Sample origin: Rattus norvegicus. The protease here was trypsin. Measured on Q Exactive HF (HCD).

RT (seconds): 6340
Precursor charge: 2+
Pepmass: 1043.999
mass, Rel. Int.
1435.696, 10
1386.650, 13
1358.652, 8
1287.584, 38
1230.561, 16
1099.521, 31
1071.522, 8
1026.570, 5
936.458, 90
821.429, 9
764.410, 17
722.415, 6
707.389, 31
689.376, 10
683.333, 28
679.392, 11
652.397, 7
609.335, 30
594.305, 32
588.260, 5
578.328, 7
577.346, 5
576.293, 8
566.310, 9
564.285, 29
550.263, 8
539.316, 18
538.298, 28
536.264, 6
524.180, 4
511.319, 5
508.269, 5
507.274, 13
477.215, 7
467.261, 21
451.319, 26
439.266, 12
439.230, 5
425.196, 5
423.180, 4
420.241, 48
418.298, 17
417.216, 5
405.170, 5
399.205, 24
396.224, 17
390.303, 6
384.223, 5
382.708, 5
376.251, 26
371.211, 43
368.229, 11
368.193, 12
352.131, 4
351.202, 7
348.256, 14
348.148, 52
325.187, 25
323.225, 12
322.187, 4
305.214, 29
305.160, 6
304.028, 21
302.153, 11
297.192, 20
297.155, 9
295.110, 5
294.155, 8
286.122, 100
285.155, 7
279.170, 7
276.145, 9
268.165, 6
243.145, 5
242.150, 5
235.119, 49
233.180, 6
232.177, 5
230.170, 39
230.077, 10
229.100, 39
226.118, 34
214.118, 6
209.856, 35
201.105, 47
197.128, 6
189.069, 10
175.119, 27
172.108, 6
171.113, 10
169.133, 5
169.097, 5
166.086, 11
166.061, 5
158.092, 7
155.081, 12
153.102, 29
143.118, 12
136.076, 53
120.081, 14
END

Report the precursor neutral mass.
2085.983 Da, found by subtracting 1.00728 from the m/z and multiplying the difference by 2.

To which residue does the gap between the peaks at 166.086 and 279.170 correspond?
The match is leucine or isoleucine (L/I): gap 113.084, residue mass 113.084.

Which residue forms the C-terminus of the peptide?
F, that is, phenylalanine.

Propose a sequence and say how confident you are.
(tmtpro)-DSSLGGDYMGVHPMGLF (99%)

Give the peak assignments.
286.122  int. PMG
936.458  b7
136.076  imm(Y)
420.241  b1
1287.584  b10
594.305  b3
1099.521  b8
707.389  b4
564.285  y5
305.214  cleaved tag
399.205  int. PMGL
764.410  b5
1230.561  b9
120.081  imm(F)
1386.650  b11
507.274  b2
679.392  a4
166.086  y1
302.153  int. MGL
689.376  b4-H2O
230.077  int. GGD
821.429  b6
566.310  a3
294.155  int. GVH
1071.522  a8
576.293  b3-H2O
1358.652  a11
279.170  y2
425.196  int. MGVH
352.131  int. YMG
423.180  int. HPMG